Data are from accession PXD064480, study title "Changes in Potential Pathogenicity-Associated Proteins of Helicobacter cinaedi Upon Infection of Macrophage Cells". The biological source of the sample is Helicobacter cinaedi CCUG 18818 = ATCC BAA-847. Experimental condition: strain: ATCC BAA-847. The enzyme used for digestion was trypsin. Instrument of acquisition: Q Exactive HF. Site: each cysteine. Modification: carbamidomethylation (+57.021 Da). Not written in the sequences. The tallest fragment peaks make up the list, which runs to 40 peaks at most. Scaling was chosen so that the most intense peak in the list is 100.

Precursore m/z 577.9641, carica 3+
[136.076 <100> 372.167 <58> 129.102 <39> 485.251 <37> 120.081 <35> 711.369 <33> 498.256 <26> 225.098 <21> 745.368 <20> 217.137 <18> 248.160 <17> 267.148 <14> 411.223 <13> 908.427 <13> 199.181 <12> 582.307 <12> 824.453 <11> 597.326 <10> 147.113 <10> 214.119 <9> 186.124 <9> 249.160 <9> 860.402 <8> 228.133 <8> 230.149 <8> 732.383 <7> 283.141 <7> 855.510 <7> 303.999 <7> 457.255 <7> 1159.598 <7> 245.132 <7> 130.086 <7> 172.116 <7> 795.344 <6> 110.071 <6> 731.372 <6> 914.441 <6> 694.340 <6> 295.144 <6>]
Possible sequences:
- SHFIPYYINVSYTK | 99%
Modifications: none
Formula: C84H118N18O22
Calculated mass: 1730.8668 Da
Error: +2.1 ppm
Intensity explained: 79%
Cleavages seen: 12 of 13
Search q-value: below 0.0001
Observed mass: 1730.870 Da
Ions assigned: 147.113 y1, 248.160 y2, 411.223 y3, 498.256 y4, 597.326 y5, 711.369 y6, 824.453 y7, 225.098 b2, 372.167 b3, 485.251 b4, 582.307 b5, 745.368 b6, 908.427 b7, 129.102 y1-H2O, 130.086 y1-NH3, 230.149 y2-H2O, 694.340 y6-NH3, 457.255 a4, 186.124 internal-NV-CO, 214.119 internal-NV, 228.133 internal-IN, 110.071 imm H, 120.081 imm F, 136.076 imm Y